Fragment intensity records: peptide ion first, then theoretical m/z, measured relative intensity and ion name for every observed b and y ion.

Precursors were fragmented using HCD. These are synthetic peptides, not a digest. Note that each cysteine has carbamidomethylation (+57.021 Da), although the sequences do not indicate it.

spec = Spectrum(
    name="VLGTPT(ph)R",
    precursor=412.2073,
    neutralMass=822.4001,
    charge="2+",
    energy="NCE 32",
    ions=[(175.119, 589, "y1"), (213.160, 999, "b2"), (270.181, 220, "b3"), (453.186, 110, "y3"), (554.233, 90, "y4"), (611.255, 559, "y5"), (724.339, 360, "y6")]
)

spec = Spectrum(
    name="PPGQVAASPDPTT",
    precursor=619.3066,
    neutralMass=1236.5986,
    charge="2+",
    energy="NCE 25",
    ions=[(120.066, 40, "y1"), (221.113, 40, "y2"), (318.166, 490, "y3"), (380.193, 20, "b4"), (433.193, 10, "y4"), (479.261, 50, "b5"), (530.246, 110, "y5"), (550.298, 60, "b6"), (617.278, 90, "y6"), (621.336, 160, "b7"), (708.367, 220, "b8"), (759.352, 20, "y8"), (805.420, 10, "b9"), (920.447, 999, "b10"), (1118.548, 30, "b12")]
)

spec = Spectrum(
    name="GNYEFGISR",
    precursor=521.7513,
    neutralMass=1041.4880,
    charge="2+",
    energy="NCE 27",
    ions=[(172.072, 290, "b2"), (175.119, 30, "y1"), (262.151, 160, "y2"), (335.135, 170, "b3"), (375.235, 50, "y3"), (432.257, 500, "y4"), (436.219, 100, "y7++"), (464.178, 60, "b4"), (493.241, 10, "y8++"), (579.325, 999, "y5"), (611.246, 20, "b5"), (708.367, 539, "y6"), (871.431, 370, "y7")]
)

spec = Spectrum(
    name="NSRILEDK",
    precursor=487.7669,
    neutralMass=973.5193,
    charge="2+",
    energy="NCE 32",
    ions=[(147.113, 559, "y1"), (202.082, 30, "b2"), (262.140, 919, "y2"), (358.183, 160, "b3"), (387.229, 20, "y6++"), (391.182, 100, "y3"), (414.714, 20, "b7++"), (430.745, 60, "y7++"), (471.267, 140, "b4"), (504.266, 80, "y4"), (584.352, 330, "b5"), (617.350, 60, "y5"), (713.394, 999, "b6"), (773.452, 30, "y6"), (828.421, 929, "b7"), (860.484, 30, "y7")]
)

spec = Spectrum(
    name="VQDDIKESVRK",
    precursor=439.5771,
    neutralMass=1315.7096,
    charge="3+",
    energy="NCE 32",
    ions=[(147.113, 100, "y1"), (228.134, 150, "b2"), (245.161, 20, "y4++"), (303.214, 30, "y2"), (343.161, 30, "b3"), (373.730, 230, "y6++"), (402.282, 60, "y3"), (430.272, 320, "y7++"), (458.188, 60, "b4"), (487.785, 130, "y8++"), (489.314, 370, "y4"), (545.299, 400, "y9++"), (609.328, 290, "y10++"), (618.357, 999, "y5"), (746.452, 549, "y6"), (859.536, 100, "y7"), (974.563, 80, "y8"), (1089.590, 30, "y9")]
)

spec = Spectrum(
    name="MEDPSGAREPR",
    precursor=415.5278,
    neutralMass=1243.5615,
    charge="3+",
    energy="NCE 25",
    ions=[(175.119, 20, "y1"), (261.090, 100, "b2"), (272.172, 240, "y2"), (376.117, 30, "b3"), (386.707, 20, "y7++"), (435.233, 999, "y8++"), (492.746, 480, "y9++"), (557.268, 659, "y10++")]
)

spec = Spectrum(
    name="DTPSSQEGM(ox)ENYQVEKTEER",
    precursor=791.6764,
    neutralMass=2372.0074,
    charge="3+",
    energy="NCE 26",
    ions=[(217.082, 307, "b2"), (304.162, 77, "y2"), (786.354, 384, "y12++"), (791.389, 845, "y6"), (814.865, 538, "y13++"), (879.386, 461, "y14++"), (943.415, 307, "y15++"), (986.931, 461, "y16++"), (1030.447, 384, "y17++"), (1078.974, 999, "y18++")]
)

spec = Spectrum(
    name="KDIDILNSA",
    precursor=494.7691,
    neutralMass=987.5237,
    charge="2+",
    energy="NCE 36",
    ions=[(177.087, 739, "y2"), (244.129, 320, "b2"), (291.130, 80, "y3"), (293.166, 20, "b5++"), (357.213, 480, "b3"), (404.214, 10, "y4"), (472.240, 609, "b4"), (585.324, 999, "b5"), (698.408, 260, "b6"), (812.451, 70, "b7")]
)

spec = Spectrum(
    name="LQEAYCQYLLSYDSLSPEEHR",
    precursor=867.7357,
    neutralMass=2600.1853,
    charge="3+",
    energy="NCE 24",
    ions=[(175.119, 69, "y1"), (242.150, 749, "b2"), (312.178, 69, "y2"), (334.162, 69, "y5++"), (371.193, 264, "b3"), (377.678, 83, "y6++"), (434.220, 14, "y7++"), (441.220, 28, "y3"), (442.230, 153, "b4"), (477.736, 55, "y8++"), (535.249, 28, "y9++"), (605.293, 83, "b5"), (616.781, 42, "y10++"), (660.297, 139, "y11++"), (667.316, 375, "y5"), (716.839, 83, "y12++"), (754.348, 347, "y6"), (765.324, 28, "b6"), (773.381, 55, "y13++"), (854.912, 97, "y14++"), (893.382, 55, "b7"), (918.942, 111, "y15++"), (954.464, 166, "y8"), (998.957, 333, "y16++"), (1056.446, 83, "b8"), (1069.491, 166, "y9"), (1080.489, 458, "y17++"), (1116.007, 444, "y18++"), (1169.530, 69, "b9"), (1180.529, 999, "y19++"), (1232.554, 97, "y10"), (1244.558, 28, "y20++"), (1282.614, 55, "b10"), (1319.586, 180, "y11"), (1369.646, 14, "b11"), (1432.670, 69, "y12"), (1545.754, 28, "y13")]
)

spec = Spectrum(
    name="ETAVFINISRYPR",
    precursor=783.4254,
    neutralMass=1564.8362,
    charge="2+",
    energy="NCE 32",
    ions=[(302.135, 666, "b3"), (401.203, 333, "b4"), (661.356, 333, "b6"), (718.904, 666, "y12++"), (888.483, 999, "b8")]
)

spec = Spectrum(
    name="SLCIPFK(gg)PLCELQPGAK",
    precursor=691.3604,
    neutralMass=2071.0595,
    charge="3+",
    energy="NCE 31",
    ions=[(147.113, 40, "y1"), (201.123, 160, "b2"), (218.150, 40, "y2"), (275.171, 20, "y3"), (361.154, 509, "b3"), (372.224, 460, "y4"), (451.724, 20, "y8++"), (474.238, 50, "b4"), (500.283, 30, "y5"), (556.792, 80, "y10++"), (613.367, 50, "y6"), (677.861, 180, "y11++"), (742.409, 80, "y7"), (751.395, 50, "y12++"), (799.922, 999, "y13++"), (856.464, 120, "y14++"), (902.440, 110, "y8"), (936.479, 20, "y15++"), (960.497, 10, "b7"), (1015.524, 30, "y9"), (1112.577, 450, "y10"), (1354.715, 20, "y11"), (1598.836, 20, "y13")]
)

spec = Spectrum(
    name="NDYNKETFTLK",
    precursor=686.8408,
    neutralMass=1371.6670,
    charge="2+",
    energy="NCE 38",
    ions=[(147.113, 919, "y1"), (230.077, 999, "b2"), (260.197, 529, "y2"), (361.245, 370, "y3"), (393.140, 450, "b3"), (433.753, 30, "y7++"), (490.774, 80, "y8++"), (507.183, 80, "b4"), (508.313, 220, "y4"), (572.306, 50, "y9++"), (609.361, 380, "y5"), (629.819, 20, "y10++"), (635.278, 30, "b5"), (738.403, 450, "y6"), (764.321, 100, "b6"), (865.369, 120, "b7"), (866.498, 250, "y7"), (980.541, 270, "y8"), (1012.437, 30, "b8"), (1113.485, 20, "b9"), (1143.604, 80, "y9")]
)